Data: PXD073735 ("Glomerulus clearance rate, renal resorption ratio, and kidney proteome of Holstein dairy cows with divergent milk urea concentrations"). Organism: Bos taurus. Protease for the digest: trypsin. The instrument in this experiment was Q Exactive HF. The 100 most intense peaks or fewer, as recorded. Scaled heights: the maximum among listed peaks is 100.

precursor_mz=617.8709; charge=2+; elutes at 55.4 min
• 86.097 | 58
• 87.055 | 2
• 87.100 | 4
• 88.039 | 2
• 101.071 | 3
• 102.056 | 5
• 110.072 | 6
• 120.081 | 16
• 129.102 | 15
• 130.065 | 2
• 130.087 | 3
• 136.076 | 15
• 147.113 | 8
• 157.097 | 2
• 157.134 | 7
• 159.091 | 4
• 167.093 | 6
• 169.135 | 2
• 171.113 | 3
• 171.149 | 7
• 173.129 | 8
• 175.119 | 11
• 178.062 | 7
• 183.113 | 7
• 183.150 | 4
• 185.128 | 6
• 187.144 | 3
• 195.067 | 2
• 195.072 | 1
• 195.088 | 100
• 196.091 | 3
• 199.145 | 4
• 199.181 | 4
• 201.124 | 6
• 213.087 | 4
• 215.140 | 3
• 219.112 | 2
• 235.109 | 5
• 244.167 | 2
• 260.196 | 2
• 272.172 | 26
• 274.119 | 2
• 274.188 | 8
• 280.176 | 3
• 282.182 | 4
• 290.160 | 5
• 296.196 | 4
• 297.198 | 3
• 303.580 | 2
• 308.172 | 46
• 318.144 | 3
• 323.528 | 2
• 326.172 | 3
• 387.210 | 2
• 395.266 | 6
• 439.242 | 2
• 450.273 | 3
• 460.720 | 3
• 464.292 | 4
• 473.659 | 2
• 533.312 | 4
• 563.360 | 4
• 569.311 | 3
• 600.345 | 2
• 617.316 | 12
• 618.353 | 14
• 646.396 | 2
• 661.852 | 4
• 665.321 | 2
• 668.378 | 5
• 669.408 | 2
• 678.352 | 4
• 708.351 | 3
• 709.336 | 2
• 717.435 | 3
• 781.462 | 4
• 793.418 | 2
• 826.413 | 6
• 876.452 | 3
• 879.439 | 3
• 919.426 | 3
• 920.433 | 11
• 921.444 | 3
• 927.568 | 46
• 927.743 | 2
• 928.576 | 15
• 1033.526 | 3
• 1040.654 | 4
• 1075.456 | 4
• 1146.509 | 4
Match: GHIPLALC(pam)VLK
Assignment confidence: very high, 99%
PTMs: propionamide on C8; Error: +0.4 ppm; Matched intensity: 56%; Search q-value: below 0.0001; Residues the ladder does not order: G1-H2, P4-L5, C8-V9
Explained peaks: L/I immonium = 86.097, L/I immonium+i = 87.100, H immonium = 110.072, y1-H2O = 129.102, y1-NH3 = 130.087, y1 = 147.113, internal LA-CO = 157.134, a2 = 167.093, internal LA = 185.128, b2 = 195.088, b2+i = 196.091, y2 = 260.196, a3 = 280.176, internal PLA = 282.182, b3-H2O = 290.160, b3 = 308.172, b4-H2O = 387.210, internal IPLA = 395.266, y8²⁺ = 464.292, y4 = 533.312, internal PLALC(pam) = 569.311, y5 = 646.396, internal PLALC(pam)V = 668.378, y6 = 717.435, y8 = 927.568, y8+i = 928.576, y9 = 1040.654